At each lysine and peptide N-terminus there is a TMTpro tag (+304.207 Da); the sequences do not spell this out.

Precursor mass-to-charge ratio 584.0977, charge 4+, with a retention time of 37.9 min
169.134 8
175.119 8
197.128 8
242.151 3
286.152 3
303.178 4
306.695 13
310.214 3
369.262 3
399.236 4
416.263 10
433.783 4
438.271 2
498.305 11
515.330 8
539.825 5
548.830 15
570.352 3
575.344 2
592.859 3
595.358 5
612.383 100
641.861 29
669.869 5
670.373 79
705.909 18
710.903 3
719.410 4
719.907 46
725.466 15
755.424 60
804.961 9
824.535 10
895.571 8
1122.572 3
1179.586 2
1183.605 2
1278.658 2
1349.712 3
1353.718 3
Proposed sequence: KEQ(deam)TADGVAVIPVLQR, 99%
Modifications: deamidation on Q3
Calculated mass: 2332.3611 Da
Explained intensity: 91%
Stretches of unproven order: A5-D6
Assigned peaks:
ion	m/z
y1	175.12
y2	303.18
y3	416.26
y4	515.33
y5	612.38
y5^2+	306.70
y6	725.47
y7	824.54
y8	895.57
b1^2+	369.26
b2^2+	433.78
b3^2+	498.31
b4^2+	548.83
b6^2+	641.86
b7^2+	670.37
b8^2+	719.91
b9^2+	755.42
b10^2+	804.96
y2-NH3	286.15
y3-NH3	399.24
y5-NH3	595.36
b4-H2O^2+	539.83
b5-H2O^2+	575.34
b8-H2O^2+	710.90
internal-PV-CO	169.13
internal-PV	197.13
internal-LQ	242.15
internal-VIP	310.21
internal-PVLQ	438.27

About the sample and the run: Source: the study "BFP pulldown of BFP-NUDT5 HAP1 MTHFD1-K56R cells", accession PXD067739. The sample was taken from Homo sapiens. Experimental condition: strain: HAP1; material: cells; genotype: MTHFD1 K56R; extract: BFP pulldown. The protease used was trypsin. Mass spectrometer Orbitrap Fusion Lumos, fragmentation HCD.